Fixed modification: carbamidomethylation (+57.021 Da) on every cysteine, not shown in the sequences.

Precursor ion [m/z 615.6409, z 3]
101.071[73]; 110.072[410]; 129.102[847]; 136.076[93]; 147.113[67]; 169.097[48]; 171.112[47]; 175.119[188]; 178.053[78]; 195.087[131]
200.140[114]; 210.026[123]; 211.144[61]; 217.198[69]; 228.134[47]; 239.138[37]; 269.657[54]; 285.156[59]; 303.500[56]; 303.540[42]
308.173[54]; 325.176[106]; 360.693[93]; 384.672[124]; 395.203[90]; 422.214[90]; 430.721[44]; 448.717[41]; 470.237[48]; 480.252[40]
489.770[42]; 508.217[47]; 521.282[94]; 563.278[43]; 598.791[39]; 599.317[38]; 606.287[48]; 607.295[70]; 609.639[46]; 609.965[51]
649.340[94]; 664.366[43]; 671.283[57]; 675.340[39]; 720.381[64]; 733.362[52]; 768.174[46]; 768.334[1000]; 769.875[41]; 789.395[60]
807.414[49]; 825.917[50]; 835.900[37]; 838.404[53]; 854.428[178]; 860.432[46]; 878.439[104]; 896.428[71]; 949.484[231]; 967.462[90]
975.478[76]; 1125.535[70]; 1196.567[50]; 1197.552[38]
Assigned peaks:
| m/z | ion |
|---|---|
| 175.119 | y1 +R |
| 508.217 | y4 +SMD |
| 671.283 | y5 +Y |
| 768.334 | y6 +P |
| 384.672 | y6^2 |
| 896.428 | y7 +K |
| 448.717 | y7^2 |
| 967.462 | y8 +A |
| 1125.535 | y10 +SA |
| 563.278 | y10^2 |
| 1196.567 | y11 +A |
| 598.791 | y11^2 |
| 825.917 | y15^2 |
| 854.428 | y16^2 +G |
| 195.087 | b2 +HG |
| 308.173 | b3 +I |
| 422.214 | b4 +N |
| 521.282 | b5 +V |
| 649.340 | b6 +Q |
| 325.176 | b6^2 |
| 720.381 | b7 +A |
| 360.693 | b7^2 |
| 807.414 | b8 +S |
| 878.439 | b9 +A |
| 949.484 | b10 +A |
| 835.900 | b16^2 |
| 789.395 | b8-18 |
| 395.203 | b8-18^2 |
| 860.432 | b9-18 |
| 430.721 | b9-18^2 |
| 769.875 | b15-17^2 |
| 609.639 | precursor-18^3 |
| 609.965 | precursor-17^3 |
| 171.112 | GI internal |
| 200.140 | AK internal |
| 228.134 | IN internal |
| 285.156 | GIN internal |
| 101.071 | immonium Q |
| 110.072 | immonium H |
| 136.076 | immonium Y |
Peptide candidates: {"HGINVQASAAKPYSMDR": 0.99}
Modifications: none | Chemical formula: C78H125N25O25S | Monoisotopic mass: 1843.8999 Da | Precursor mass error: +0.5 ppm | Bond coverage: 14 of 16 | From protein: Argininosuccinate synthase (argG, A0ABT6TX54) | Order not shown by the fragments: S14-D16

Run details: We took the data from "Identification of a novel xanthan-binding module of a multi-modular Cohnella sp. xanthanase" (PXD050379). Derived from Cohnella sp. Sample details: strain: 56 VKM B-36720; genome: JAZDQE000000000; material: culture supernatant (secretome); extract: in-gel tryptic digest. The digest was prepared with trypsin. Which instrument and fragmentation? Q Exactive HF and HCD.